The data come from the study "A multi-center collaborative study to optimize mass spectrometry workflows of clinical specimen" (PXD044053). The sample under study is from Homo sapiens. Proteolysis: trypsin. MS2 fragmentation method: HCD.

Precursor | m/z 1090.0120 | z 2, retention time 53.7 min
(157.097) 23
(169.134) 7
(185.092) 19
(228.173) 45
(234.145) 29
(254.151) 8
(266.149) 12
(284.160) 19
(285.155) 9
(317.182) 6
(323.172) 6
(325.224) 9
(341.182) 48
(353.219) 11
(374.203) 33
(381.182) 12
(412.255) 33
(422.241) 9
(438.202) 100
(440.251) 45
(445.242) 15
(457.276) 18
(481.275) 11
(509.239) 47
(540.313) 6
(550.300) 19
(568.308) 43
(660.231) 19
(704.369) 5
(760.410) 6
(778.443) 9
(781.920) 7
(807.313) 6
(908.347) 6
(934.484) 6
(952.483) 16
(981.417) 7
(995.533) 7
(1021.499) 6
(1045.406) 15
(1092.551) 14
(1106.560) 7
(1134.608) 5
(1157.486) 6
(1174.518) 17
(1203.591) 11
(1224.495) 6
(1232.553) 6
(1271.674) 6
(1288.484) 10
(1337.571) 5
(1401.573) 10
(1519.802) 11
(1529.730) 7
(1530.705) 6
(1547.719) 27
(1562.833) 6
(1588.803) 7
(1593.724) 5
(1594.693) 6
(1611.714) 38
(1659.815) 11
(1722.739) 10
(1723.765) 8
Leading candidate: SPVGVQPILNEHTFC[Trioxidation]AGM[Oxidation]SK
Assignment confidence: 90%
Modifications: trioxidation on C15 and oxidation on M18
Molecular formula: C92H147N25O32S2
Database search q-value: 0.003
Protein's organism: Homo sapiens
Order taken from the database: S1-P2, P7-I8, N10-E11, S19-K20
Peak labels:
234.145 y2
381.182 y3
438.202 y4
509.239 y5
660.231 y6
807.313 y7
908.347 y8
1045.406 y9
1288.484 y11
1401.573 y12
1611.714 y14
185.092 b2
284.160 b3
341.182 b4
440.251 b5
568.308 b6
778.443 b8
1134.608 b11
1271.674 b12
1519.802 b14
760.410 b14^2+
317.182 y3-64
374.203 y4-64
445.242 y5-64
1224.495 y11-64
1337.571 y12-64
1547.719 y14-64
1593.724 y14-18
1594.693 y14-17
1722.739 y15-17
266.149 b3-18
323.172 b4-18
422.241 b5-18
550.300 b6-18
157.097 a2
412.255 a5
540.313 a6
254.151 internal-PVG
285.155 internal-GVQ
353.219 internal-PVGV
481.275 internal-PVGVQ
704.369 internal-PILNEH